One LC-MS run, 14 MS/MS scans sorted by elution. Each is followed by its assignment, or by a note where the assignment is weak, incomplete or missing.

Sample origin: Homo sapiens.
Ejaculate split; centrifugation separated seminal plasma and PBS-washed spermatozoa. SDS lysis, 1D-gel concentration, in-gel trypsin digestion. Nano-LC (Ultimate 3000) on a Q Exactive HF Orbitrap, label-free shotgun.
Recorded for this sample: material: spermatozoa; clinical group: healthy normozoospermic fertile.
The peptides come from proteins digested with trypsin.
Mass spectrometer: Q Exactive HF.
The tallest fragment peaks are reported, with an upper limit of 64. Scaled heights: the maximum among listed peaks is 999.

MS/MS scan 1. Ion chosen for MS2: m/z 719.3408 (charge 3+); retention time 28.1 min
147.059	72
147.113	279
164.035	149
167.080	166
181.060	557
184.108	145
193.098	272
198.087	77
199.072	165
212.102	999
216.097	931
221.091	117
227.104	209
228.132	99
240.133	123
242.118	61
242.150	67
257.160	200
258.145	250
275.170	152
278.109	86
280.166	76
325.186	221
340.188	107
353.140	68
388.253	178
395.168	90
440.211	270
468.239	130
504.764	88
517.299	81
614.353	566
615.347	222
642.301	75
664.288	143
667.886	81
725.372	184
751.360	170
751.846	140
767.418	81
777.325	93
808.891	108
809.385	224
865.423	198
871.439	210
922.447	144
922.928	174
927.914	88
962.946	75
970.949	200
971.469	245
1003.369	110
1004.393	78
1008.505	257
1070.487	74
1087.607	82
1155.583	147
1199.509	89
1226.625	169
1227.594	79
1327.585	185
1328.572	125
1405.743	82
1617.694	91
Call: SQPNLDTC[+71.0371]AFHEQPELQK (medium)
Observed mass: 2155.001 Da
Peak identities:
147.059	72	?
147.113	279	y1
164.035	149	?
167.080	166	?
181.060	557	?
184.108	145	?
193.098	272	?
198.087	77	b2-H2O
199.072	165	b2-NH3
212.102	999	?
216.097	931	b2
221.091	117	?
227.104	209	?
228.132	99	?
240.133	123	?
242.118	61	?
242.150	67	?
257.160	200	y2-H2O
258.145	250	y2-NH3
275.170	152	y2
278.109	86	?
280.166	76	?
325.186	221	internal-PNL
340.188	107	internal-PEL
353.140	68	?
388.253	178	y3
395.168	90	internal-HEQ
440.211	270	internal-PNLD
468.239	130	?
504.764	88	y8++
517.299	81	y4
614.353	566	y5
615.347	222	?
642.301	75	?
664.288	143	?
667.886	81	?
725.372	184	y6-NH3
751.360	170	y12++
751.846	140	?
767.418	81	?
777.325	93	?
808.891	108	?
809.385	224	?
865.423	198	y14++
871.439	210	y7
922.447	144	y15++
922.928	174	?
927.914	88	?
962.946	75	?
970.949	200	y16++
971.469	245	?
1003.369	110	?
1004.393	78	?
1008.505	257	y8
1070.487	74	?
1087.607	82	?
1155.583	147	y9
1199.509	89	?
1226.625	169	y10
1227.594	79	?
1327.585	185	?
1328.572	125	?
1405.743	82	?
1617.694	91	?

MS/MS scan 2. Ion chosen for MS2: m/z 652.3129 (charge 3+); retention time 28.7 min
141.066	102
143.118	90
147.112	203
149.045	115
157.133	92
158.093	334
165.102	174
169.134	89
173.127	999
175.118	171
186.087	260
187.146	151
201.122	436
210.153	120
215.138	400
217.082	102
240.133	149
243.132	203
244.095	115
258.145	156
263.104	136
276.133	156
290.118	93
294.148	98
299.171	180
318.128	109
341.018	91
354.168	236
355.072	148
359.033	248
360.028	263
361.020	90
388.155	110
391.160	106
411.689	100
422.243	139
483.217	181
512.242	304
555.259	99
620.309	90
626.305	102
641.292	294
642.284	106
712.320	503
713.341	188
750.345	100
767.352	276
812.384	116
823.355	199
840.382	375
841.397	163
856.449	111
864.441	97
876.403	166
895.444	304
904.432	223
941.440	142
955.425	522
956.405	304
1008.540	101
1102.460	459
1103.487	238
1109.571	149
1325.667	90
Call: FQ[-17.0265]ELESETLKSEEFQK (very low)
Observed mass: 1953.917 Da
Peak identities:
141.066	102	?
143.118	90	?
147.112	203	y1
149.045	115	?
157.133	92	?
158.093	334	?
165.102	174	?
169.134	89	?
173.127	999	?
175.118	171	?
186.087	260	?
187.146	151	?
201.122	436	?
210.153	120	?
215.138	400	?
217.082	102	?
240.133	149	?
243.132	203	?
244.095	115	?
258.145	156	y2-NH3
263.104	136	?
276.133	156	?
290.118	93	?
294.148	98	?
299.171	180	?
318.128	109	?
341.018	91	?
354.168	236	?
355.072	148	?
359.033	248	?
360.028	263	?
361.020	90	?
388.155	110	b3
391.160	106	?
411.689	100	?
422.243	139	y3
483.217	181	b4-H2O
512.242	304	?
555.259	99	?
620.309	90	?
626.305	102	?
641.292	294	?
642.284	106	?
712.320	503	?
713.341	188	?
750.345	100	y6-NH3
767.352	276	y6
812.384	116	?
823.355	199	?
840.382	375	?
841.397	163	?
856.449	111	?
864.441	97	?
876.403	166	?
895.444	304	y7
904.432	223	y15++
941.440	142	?
955.425	522	?
956.405	304	?
1008.540	101	y8
1102.460	459	?
1103.487	238	?
1109.571	149	y9
1325.667	90	y11

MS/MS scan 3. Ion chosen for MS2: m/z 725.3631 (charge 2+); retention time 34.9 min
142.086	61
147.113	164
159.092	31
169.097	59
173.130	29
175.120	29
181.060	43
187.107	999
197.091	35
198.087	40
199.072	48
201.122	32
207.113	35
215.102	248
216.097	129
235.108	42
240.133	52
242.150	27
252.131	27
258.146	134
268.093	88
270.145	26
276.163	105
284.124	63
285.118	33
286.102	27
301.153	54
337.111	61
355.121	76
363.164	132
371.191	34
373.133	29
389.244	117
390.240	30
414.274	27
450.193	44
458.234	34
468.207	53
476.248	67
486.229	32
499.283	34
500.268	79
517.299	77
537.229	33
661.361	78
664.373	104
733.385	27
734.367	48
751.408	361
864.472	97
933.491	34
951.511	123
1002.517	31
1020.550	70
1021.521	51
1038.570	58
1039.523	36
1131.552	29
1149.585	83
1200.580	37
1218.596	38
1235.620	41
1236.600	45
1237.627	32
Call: DVSQS[-18.0106]SISFQIEK (low); alternatively DVS[-18.0106]QSSISFQIEK (very low)
Observed mass: 1448.712 Da
Peak identities (top candidate):
142.086	61	?
147.113	164	y1
159.092	31	?
169.097	59	?
173.130	29	internal-SI-CO
175.120	29	?
181.060	43	?
187.107	999	a2
197.091	35	b2-H2O
198.087	40	internal-QS[-18.0106]
199.072	48	?
201.122	32	internal-SI
207.113	35	internal-SF-CO
215.102	248	b2
216.097	129	internal-SQ
235.108	42	internal-SF
240.133	52	?
242.150	27	internal-QI
252.131	27	?
258.146	134	y2-H2O
268.093	88	?
270.145	26	internal-S[-18.0106]SI
276.163	105	?
284.124	63	b3-H2O
285.118	33	internal-SQS[-18.0106]
286.102	27	?
301.153	54	?
337.111	61	?
355.121	76	?
363.164	132	internal-SFQ
371.191	34	internal-QIE
373.133	29	?
389.244	117	y3
390.240	30	?
414.274	27	?
450.193	44	?
458.234	34	?
468.207	53	?
476.248	67	internal-ISFQ
486.229	32	?
499.283	34	y4-H2O
500.268	79	y4-NH3
517.299	77	y4
537.229	33	?
661.361	78	?
664.373	104	y5
733.385	27	y6-H2O
734.367	48	y6-NH3
751.408	361	y6
864.472	97	y7
933.491	34	y8-H2O
951.511	123	y8
1002.517	31	y9-H2O
1020.550	70	y9
1021.521	51	?
1038.570	58	?
1039.523	36	?
1131.552	29	y10-NH3
1149.585	83	?
1200.580	37	?
1218.596	38	y11-NH3
1235.620	41	y11
1236.600	45	?
1237.627	32	?

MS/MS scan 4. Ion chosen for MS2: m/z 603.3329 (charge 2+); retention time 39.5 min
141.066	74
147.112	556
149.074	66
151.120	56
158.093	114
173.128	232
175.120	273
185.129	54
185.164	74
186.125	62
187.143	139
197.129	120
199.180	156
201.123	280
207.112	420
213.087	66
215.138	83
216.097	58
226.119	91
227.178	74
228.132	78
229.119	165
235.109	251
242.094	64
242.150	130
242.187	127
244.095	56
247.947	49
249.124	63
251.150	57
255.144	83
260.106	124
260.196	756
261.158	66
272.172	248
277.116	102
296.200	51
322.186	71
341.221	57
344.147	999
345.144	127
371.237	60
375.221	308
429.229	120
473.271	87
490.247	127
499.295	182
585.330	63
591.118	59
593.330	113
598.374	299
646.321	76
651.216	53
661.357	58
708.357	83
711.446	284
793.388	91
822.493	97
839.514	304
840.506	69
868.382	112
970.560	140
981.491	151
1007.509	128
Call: AYMQLVQVPR via the M+1 peak (high)
Matched intensity: 29%
Bonds covered: 8 of 9
Observed mass: 1204.651 Da (M+1 peak)
Peak identities:
141.066	74	?
147.112	556	?
149.074	66	?
151.120	56	?
158.093	114	y1-NH3
173.128	232	?
175.120	273	y1
185.129	54	?
185.164	74	?
186.125	62	?
187.143	139	?
197.129	120	?
199.180	156	?
201.123	280	?
207.112	420	a2
213.087	66	?
215.138	83	?
216.097	58	?
226.119	91	?
227.178	74	?
228.132	78	?
229.119	165	?
235.109	251	b2
242.094	64	?
242.150	130	?
242.187	127	?
244.095	56	?
247.947	49	?
249.124	63	?
251.150	57	?
255.144	83	y2-NH3
260.106	124	?
260.196	756	?
261.158	66	?
272.172	248	y2
277.116	102	?
296.200	51	?
322.186	71	?
341.221	57	internal-QLV
344.147	999	?
345.144	127	?
371.237	60	y3
375.221	308	?
429.229	120	?
473.271	87	?
490.247	127	?
499.295	182	y4
585.330	63	?
591.118	59	?
593.330	113	?
598.374	299	y5
646.321	76	?
651.216	53	?
661.357	58	?
708.357	83	?
711.446	284	y6
793.388	91	?
822.493	97	y7-NH3
839.514	304	y7
840.506	69	?
868.382	112	?
970.560	140	y8
981.491	151	?
1007.509	128	?

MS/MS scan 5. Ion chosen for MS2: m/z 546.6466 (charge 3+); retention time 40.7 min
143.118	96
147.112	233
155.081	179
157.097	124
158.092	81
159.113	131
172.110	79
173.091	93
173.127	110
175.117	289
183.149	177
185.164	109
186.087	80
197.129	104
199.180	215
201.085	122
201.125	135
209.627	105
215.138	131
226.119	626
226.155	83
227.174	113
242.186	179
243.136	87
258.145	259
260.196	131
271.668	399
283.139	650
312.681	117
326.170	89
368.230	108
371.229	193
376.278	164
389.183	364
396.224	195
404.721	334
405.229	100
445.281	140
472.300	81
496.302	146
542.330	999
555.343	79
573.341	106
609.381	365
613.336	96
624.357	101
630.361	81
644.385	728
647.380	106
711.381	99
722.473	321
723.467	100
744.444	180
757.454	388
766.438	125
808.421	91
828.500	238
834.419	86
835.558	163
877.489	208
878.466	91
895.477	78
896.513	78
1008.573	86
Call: LKPQYLEE[-18.0106]LPGQLK (medium); alternatively LKPQYLE[-18.0106]ELPGQLK (very low)
Observed mass: 1636.918 Da
Peak identities (top candidate):
143.118	96	?
147.112	233	y1
155.081	179	?
157.097	124	?
158.092	81	?
159.113	131	?
172.110	79	?
173.091	93	?
173.127	110	?
175.117	289	?
183.149	177	?
185.164	109	?
186.087	80	?
197.129	104	?
199.180	215	?
201.085	122	?
201.125	135	?
209.627	105	?
215.138	131	?
226.119	626	?
226.155	83	?
227.174	113	?
242.186	179	b2
243.136	87	?
258.145	259	?
260.196	131	y2
271.668	399	y5++
283.139	650	internal-PGQ
312.681	117	?
326.170	89	?
368.230	108	?
371.229	193	y3-NH3
376.278	164	?
389.183	364	internal-PQY
396.224	195	internal-LPGQ
404.721	334	?
405.229	100	?
445.281	140	y4
472.300	81	?
496.302	146	?
542.330	999	y5
555.343	79	?
573.341	106	?
609.381	365	?
613.336	96	b5-NH3
624.357	101	?
630.361	81	b5
644.385	728	?
647.380	106	?
711.381	99	?
722.473	321	?
723.467	100	?
744.444	180	?
757.454	388	?
766.438	125	y7
808.421	91	?
828.500	238	?
834.419	86	?
835.558	163	?
877.489	208	y8-H2O
878.466	91	y8-NH3
895.477	78	y8
896.513	78	?
1008.573	86	y9

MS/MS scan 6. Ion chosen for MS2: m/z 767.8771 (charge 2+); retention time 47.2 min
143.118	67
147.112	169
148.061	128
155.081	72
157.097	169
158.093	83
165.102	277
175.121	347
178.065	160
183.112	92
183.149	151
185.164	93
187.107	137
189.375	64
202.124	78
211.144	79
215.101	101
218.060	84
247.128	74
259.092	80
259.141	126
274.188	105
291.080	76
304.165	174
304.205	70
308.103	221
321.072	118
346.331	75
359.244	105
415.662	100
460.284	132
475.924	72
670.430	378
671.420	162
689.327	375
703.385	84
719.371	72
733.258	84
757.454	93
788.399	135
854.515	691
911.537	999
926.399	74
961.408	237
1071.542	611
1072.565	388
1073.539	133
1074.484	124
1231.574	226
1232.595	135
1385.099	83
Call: GVFC[+57.0215]C[+57.0215]GPSPLTAIR (high)
Matched intensity: 51%
Bonds covered: 10 of 13
Observed mass: 1533.740 Da
Peak identities:
143.118	67	?
147.112	169	?
148.061	128	?
155.081	72	internal-GP
157.097	169	b2
158.093	83	y1-NH3
165.102	277	?
175.121	347	y1
178.065	160	?
183.112	92	?
183.149	151	internal-PL-CO
185.164	93	?
187.107	137	?
189.375	64	?
202.124	78	?
211.144	79	internal-PL
215.101	101	?
218.060	84	internal-C[+57.0215]G
247.128	74	?
259.092	80	?
259.141	126	?
274.188	105	?
291.080	76	?
304.165	174	b3
304.205	70	?
308.103	221	internal-FC[+57.0215]
321.072	118	?
346.331	75	?
359.244	105	y3
415.662	100	?
460.284	132	y4
475.924	72	?
670.430	378	y6
671.420	162	?
689.327	375	?
703.385	84	?
719.371	72	?
733.258	84	?
757.454	93	y7
788.399	135	?
854.515	691	y8
911.537	999	y9
926.399	74	?
961.408	237	?
1071.542	611	y10
1072.565	388	?
1073.539	133	?
1074.484	124	?
1231.574	226	y11
1232.595	135	?
1385.099	83	?

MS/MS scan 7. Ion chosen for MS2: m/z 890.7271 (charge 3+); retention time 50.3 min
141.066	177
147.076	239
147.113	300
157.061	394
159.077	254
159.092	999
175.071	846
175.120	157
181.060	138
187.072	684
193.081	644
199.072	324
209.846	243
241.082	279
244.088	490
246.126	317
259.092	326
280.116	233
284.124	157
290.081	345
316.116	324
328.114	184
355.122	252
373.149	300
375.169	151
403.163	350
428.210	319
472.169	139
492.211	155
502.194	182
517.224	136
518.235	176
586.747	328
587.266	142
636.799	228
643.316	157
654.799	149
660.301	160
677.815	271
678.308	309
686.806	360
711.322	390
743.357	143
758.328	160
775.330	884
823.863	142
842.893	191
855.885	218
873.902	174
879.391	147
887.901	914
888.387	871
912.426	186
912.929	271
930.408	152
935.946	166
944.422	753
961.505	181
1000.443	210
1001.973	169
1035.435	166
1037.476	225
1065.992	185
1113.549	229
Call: KSEM[+15.9949]PADPYHVTIC[+57.0215]EIWGEESSS via the M+2 peak (high)
Matched intensity: 58%
Bonds covered: 13 of 22
Observed mass: 2669.159 Da (M+2 peak)
Peak identities:
141.066	177	?
147.076	239	?
147.113	300	?
157.061	394	?
159.077	254	internal-AD-CO
159.092	999	W immonium
175.071	846	y2-H2O
175.120	157	?
181.060	138	?
187.072	684	internal-AD
193.081	644	y2
199.072	324	?
209.846	243	?
241.082	279	internal-EE-H2O
244.088	490	?
246.126	317	?
259.092	326	internal-EE
280.116	233	y3
284.124	157	internal-PAD
290.081	345	internal-C[+57.0215]E
316.116	324	internal-GEE
328.114	184	?
355.122	252	?
373.149	300	internal-WGE
375.169	151	internal-TIC[+57.0215]
403.163	350	internal-IC[+57.0215]E
428.210	319	?
472.169	139	?
492.211	155	b4
502.194	182	internal-WGEE
517.224	136	?
518.235	176	b9++
586.747	328	b10++
587.266	142	?
636.799	228	?
643.316	157	?
654.799	149	?
660.301	160	b6
677.815	271	b12-H2O++
678.308	309	b12-NH3++
686.806	360	b12++
711.322	390	?
743.357	143	b13++
758.328	160	?
775.330	884	b7
823.863	142	?
842.893	191	?
855.885	218	?
873.902	174	?
879.391	147	b15-NH3++
887.901	914	b15++
888.387	871	?
912.426	186	?
912.929	271	?
930.408	152	?
935.946	166	?
944.422	753	b16++
961.505	181	?
1000.443	210	?
1001.973	169	?
1035.435	166	b9
1037.476	225	b17++
1065.992	185	b18++
1113.549	229	?

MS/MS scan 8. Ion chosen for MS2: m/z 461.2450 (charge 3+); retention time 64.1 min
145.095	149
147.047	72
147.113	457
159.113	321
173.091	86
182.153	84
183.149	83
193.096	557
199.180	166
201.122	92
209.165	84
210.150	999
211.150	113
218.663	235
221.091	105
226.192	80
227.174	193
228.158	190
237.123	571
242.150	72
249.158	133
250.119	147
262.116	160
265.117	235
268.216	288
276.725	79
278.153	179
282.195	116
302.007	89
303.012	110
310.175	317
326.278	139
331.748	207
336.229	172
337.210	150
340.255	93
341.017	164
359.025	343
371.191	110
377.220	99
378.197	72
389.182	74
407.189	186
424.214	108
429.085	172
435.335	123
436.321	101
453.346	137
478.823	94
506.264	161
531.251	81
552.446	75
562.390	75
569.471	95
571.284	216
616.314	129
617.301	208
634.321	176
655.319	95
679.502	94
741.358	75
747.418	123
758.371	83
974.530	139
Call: GYSVGGLLQEVMK via the M+1 peak (high)
Matched intensity: 24%
Bonds covered: 7 of 12
Observed mass: 1380.713 Da (M+1 peak)
Peak identities:
145.095	149	?
147.047	72	?
147.113	457	y1
159.113	321	?
173.091	86	?
182.153	84	?
183.149	83	?
193.096	557	a2
199.180	166	?
201.122	92	?
209.165	84	?
210.150	999	?
211.150	113	?
218.663	235	?
221.091	105	b2
226.192	80	?
227.174	193	?
228.158	190	?
237.123	571	?
242.150	72	?
249.158	133	?
250.119	147	?
262.116	160	?
265.117	235	?
268.216	288	?
276.725	79	?
278.153	179	y2
282.195	116	?
302.007	89	?
303.012	110	?
310.175	317	?
326.278	139	?
331.748	207	?
336.229	172	?
337.210	150	?
340.255	93	?
341.017	164	?
359.025	343	?
371.191	110	internal-LQE
377.220	99	y3
378.197	72	?
389.182	74	b4-H2O
407.189	186	b4
424.214	108	?
429.085	172	?
435.335	123	?
436.321	101	?
453.346	137	?
478.823	94	?
506.264	161	y4
531.251	81	?
552.446	75	?
562.390	75	?
569.471	95	?
571.284	216	?
616.314	129	b7-H2O
617.301	208	y5-NH3
634.321	176	b7
655.319	95	?
679.502	94	?
741.358	75	?
747.418	123	?
758.371	83	?
974.530	139	y9

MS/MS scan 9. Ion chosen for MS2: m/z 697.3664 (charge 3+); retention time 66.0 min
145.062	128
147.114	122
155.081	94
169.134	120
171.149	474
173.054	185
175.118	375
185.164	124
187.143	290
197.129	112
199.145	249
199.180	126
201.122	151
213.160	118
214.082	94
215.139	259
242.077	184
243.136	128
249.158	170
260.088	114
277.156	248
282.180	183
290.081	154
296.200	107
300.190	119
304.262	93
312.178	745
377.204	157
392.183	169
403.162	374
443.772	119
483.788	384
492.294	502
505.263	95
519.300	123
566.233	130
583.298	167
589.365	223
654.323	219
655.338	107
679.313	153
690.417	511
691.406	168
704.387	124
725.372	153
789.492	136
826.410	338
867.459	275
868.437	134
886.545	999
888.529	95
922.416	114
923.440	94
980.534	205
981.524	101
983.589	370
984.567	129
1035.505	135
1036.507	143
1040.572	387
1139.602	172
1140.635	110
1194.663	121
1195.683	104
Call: unknown
Observed mass: 2089.077 Da

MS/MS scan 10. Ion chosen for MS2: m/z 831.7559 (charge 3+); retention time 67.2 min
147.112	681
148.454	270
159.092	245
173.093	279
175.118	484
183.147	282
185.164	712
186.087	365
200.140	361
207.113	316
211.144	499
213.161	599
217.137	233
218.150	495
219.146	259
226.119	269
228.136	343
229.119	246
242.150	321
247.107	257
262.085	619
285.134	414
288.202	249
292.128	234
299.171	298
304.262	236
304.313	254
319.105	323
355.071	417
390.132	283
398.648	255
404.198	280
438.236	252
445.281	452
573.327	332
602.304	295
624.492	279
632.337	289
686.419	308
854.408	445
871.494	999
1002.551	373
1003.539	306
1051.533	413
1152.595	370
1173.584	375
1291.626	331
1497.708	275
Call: NM[+15.9949]GLVALSSDNTASLMGQLQNIAK via the M+1 peak (fairly high)
Matched intensity: 32%
Bonds covered: 10 of 23
Observed mass: 2492.246 Da (M+1 peak)
Peak identities:
147.112	681	y1
148.454	270	?
159.092	245	?
173.093	279	?
175.118	484	?
183.147	282	?
185.164	712	?
186.087	365	?
200.140	361	y2-H2O
207.113	316	?
211.144	499	?
213.161	599	?
217.137	233	?
218.150	495	y2
219.146	259	?
226.119	269	?
228.136	343	?
229.119	246	?
242.150	321	?
247.107	257	?
262.085	619	b2
285.134	414	?
288.202	249	?
292.128	234	?
299.171	298	internal-GQL
304.262	236	?
304.313	254	?
319.105	323	b3
355.071	417	?
390.132	283	?
398.648	255	?
404.198	280	?
438.236	252	?
445.281	452	y4
573.327	332	y5
602.304	295	b6
624.492	279	?
632.337	289	?
686.419	308	y6
854.408	445	?
871.494	999	y8
1002.551	373	y9
1003.539	306	?
1051.533	413	?
1152.595	370	?
1173.584	375	?
1291.626	331	?
1497.708	275	?

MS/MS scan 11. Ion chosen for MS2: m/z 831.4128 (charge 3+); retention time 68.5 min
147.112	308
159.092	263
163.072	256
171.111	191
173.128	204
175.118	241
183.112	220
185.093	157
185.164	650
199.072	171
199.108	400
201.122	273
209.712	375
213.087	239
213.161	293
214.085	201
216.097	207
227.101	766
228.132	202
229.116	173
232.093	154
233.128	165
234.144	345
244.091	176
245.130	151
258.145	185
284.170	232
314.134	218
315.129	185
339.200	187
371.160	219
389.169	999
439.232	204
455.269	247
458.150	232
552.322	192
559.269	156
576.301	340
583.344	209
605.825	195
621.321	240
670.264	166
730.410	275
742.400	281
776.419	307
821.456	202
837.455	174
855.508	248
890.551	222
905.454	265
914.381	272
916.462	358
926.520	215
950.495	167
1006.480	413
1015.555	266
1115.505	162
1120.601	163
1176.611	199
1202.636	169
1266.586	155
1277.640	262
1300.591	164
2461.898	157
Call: SGSEDPPPFLSVTGLTETVNEVSK via the M+2 peak (fairly high)
Matched intensity: 23%
Bonds covered: 10 of 23
Observed mass: 2491.217 Da (M+2 peak)
Peak identities:
147.112	308	y1
159.092	263	?
163.072	256	?
171.111	191	?
173.128	204	?
175.118	241	?
183.112	220	?
185.093	157	?
185.164	650	?
199.072	171	?
199.108	400	?
201.122	273	?
209.712	375	?
213.087	239	?
213.161	293	?
214.085	201	b3-H2O
216.097	207	?
227.101	766	?
228.132	202	?
229.116	173	?
232.093	154	b3
233.128	165	?
234.144	345	y2
244.091	176	?
245.130	151	?
258.145	185	internal-VTG
284.170	232	?
314.134	218	?
315.129	185	?
339.200	187	?
371.160	219	?
389.169	999	?
439.232	204	internal-PPPF
455.269	247	?
458.150	232	b5-H2O
552.322	192	?
559.269	156	y5-NH3
576.301	340	y5
583.344	209	?
605.825	195	?
621.321	240	?
670.264	166	b7
730.410	275	?
742.400	281	?
776.419	307	y7
821.456	202	?
837.455	174	?
855.508	248	?
890.551	222	?
905.454	265	y8
914.381	272	b9
916.462	358	?
926.520	215	?
950.495	167	y18-H2O++
1006.480	413	?
1015.555	266	?
1115.505	162	?
1120.601	163	?
1176.611	199	y11
1202.636	169	?
1266.586	155	?
1277.640	262	y12
1300.591	164	?
2461.898	157	?

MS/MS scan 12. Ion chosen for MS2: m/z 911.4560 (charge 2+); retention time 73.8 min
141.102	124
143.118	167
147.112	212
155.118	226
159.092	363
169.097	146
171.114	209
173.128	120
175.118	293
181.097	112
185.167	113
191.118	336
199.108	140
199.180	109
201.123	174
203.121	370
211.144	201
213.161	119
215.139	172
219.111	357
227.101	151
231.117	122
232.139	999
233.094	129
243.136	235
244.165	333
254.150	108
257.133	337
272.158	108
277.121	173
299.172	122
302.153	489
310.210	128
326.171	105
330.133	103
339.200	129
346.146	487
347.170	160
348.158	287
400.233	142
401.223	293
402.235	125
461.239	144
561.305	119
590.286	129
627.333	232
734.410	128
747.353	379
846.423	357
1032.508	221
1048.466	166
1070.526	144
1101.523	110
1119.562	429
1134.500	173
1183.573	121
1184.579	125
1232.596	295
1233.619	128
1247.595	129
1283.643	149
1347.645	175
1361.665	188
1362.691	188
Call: AFELELSWVGELTN[+0.9840]GR (high)
Matched intensity: 36%
Bonds covered: 12 of 15
Observed mass: 1820.897 Da
Peak identities:
141.102	124	?
143.118	167	?
147.112	212	?
155.118	226	?
159.092	363	W immonium
169.097	146	?
171.114	209	?
173.128	120	?
175.118	293	y1
181.097	112	?
185.167	113	?
191.118	336	a2
199.108	140	?
199.180	109	?
201.123	174	?
203.121	370	?
211.144	201	?
213.161	119	?
215.139	172	?
219.111	357	b2
227.101	151	?
231.117	122	?
232.139	999	y2
233.094	129	?
243.136	235	?
244.165	333	?
254.150	108	?
257.133	337	?
272.158	108	?
277.121	173	?
299.172	122	?
302.153	489	?
310.210	128	?
326.171	105	?
330.133	103	?
339.200	129	?
346.146	487	?
347.170	160	y3
348.158	287	b3
400.233	142	?
401.223	293	?
402.235	125	?
461.239	144	b4
561.305	119	y5
590.286	129	b5
627.333	232	?
734.410	128	?
747.353	379	y7
846.423	357	y8
1032.508	221	y9
1048.466	166	?
1070.526	144	?
1101.523	110	y10-H2O
1119.562	429	y10
1134.500	173	?
1183.573	121	?
1184.579	125	?
1232.596	295	?
1233.619	128	?
1247.595	129	?
1283.643	149	?
1347.645	175	?
1361.665	188	y12
1362.691	188	?

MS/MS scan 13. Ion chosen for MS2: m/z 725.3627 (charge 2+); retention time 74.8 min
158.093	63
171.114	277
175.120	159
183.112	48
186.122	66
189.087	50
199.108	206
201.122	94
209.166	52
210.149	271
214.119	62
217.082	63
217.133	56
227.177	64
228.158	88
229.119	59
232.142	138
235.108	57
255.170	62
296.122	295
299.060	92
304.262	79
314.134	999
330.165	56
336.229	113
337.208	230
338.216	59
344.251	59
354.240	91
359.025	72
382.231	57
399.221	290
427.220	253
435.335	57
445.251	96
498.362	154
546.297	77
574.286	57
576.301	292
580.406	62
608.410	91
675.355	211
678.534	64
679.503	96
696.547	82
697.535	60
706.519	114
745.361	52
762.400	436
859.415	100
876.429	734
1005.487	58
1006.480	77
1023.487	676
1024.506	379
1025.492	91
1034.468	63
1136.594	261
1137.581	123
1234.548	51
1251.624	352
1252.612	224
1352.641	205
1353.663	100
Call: PTDLFNSVMNVGR (high)
Matched intensity: 63%
Bonds covered: 11 of 12
Observed mass: 1448.711 Da
Peak identities:
158.093	63	y1-NH3
171.114	277	a2
175.120	159	y1
183.112	48	?
186.122	66	?
189.087	50	internal-TD-CO
199.108	206	b2
201.122	94	internal-DL-CO
209.166	52	?
210.149	271	?
214.119	62	internal-NV
217.082	63	internal-TD
217.133	56	?
227.177	64	?
228.158	88	?
229.119	59	internal-DL
232.142	138	y2
235.108	57	?
255.170	62	?
296.122	295	b3-H2O
299.060	92	?
304.262	79	?
314.134	999	b3
330.165	56	internal-TDL
336.229	113	?
337.208	230	?
338.216	59	?
344.251	59	?
354.240	91	?
359.025	72	?
382.231	57	?
399.221	290	?
427.220	253	b4
435.335	57	?
445.251	96	y4
498.362	154	?
546.297	77	a5
574.286	57	b5
576.301	292	y5
580.406	62	?
608.410	91	?
675.355	211	y6
678.534	64	?
679.503	96	?
696.547	82	?
697.535	60	?
706.519	114	?
745.361	52	y7-NH3
762.400	436	y7
859.415	100	y8-NH3
876.429	734	y8
1005.487	58	b9
1006.480	77	y9-NH3
1023.487	676	y9
1024.506	379	?
1025.492	91	?
1034.468	63	?
1136.594	261	y10
1137.581	123	?
1234.548	51	?
1251.624	352	y11
1252.612	224	?
1352.641	205	y12
1353.663	100	?

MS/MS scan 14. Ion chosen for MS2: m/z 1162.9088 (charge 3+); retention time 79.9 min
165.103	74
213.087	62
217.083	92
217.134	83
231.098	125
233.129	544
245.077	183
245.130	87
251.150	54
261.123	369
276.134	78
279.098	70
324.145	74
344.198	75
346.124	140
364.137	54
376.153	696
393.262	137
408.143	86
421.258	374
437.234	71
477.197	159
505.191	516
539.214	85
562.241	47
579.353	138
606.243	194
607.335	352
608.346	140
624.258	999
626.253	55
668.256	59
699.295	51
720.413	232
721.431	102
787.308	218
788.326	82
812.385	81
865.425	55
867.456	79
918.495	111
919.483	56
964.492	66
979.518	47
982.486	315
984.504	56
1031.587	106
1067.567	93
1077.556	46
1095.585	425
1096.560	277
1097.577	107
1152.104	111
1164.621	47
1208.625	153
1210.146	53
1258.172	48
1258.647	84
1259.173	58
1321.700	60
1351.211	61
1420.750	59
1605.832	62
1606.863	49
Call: AVIHWIM[+15.9949]DIPFVLSANLHGGDLVANYPYDET (fairly high)
Matched intensity: 74%
Bonds covered: 12 of 30
Observed mass: 3485.705 Da
Peak identities:
165.103	74	?
213.087	62	?
217.083	92	internal-DE-CO
217.134	83	internal-PF-CO
231.098	125	y2-H2O
233.129	544	internal-YP-CO
245.077	183	internal-DE
245.130	87	internal-PF
251.150	54	internal-IH
261.123	369	internal-YP
276.134	78	?
279.098	70	internal-YD
324.145	74	internal-HW
344.198	75	internal-PFV
346.124	140	y3-H2O
364.137	54	y3
376.153	696	internal-IM[+15.9949]D
393.262	137	a4
408.143	86	internal-YDE
421.258	374	b4
437.234	71	internal-IHW
477.197	159	?
505.191	516	internal-PYDE
539.214	85	internal-YPYD
562.241	47	?
579.353	138	?
606.243	194	y5-H2O
607.335	352	b5
608.346	140	?
624.258	999	y5
626.253	55	?
668.256	59	?
699.295	51	?
720.413	232	b6
721.431	102	?
787.308	218	y6
788.326	82	?
812.385	81	?
865.425	55	?
867.456	79	b7
918.495	111	?
919.483	56	?
964.492	66	?
979.518	47	?
982.486	315	b8
984.504	56	?
1031.587	106	?
1067.567	93	?
1077.556	46	b9-H2O
1095.585	425	b9
1096.560	277	?
1097.577	107	?
1152.104	111	b21++
1164.621	47	?
1208.625	153	b22++
1210.146	53	?
1258.172	48	b23++
1258.647	84	?
1259.173	58	?
1321.700	60	b11-H2O
1351.211	61	?
1420.750	59	b12-H2O
1605.832	62	?
1606.863	49	?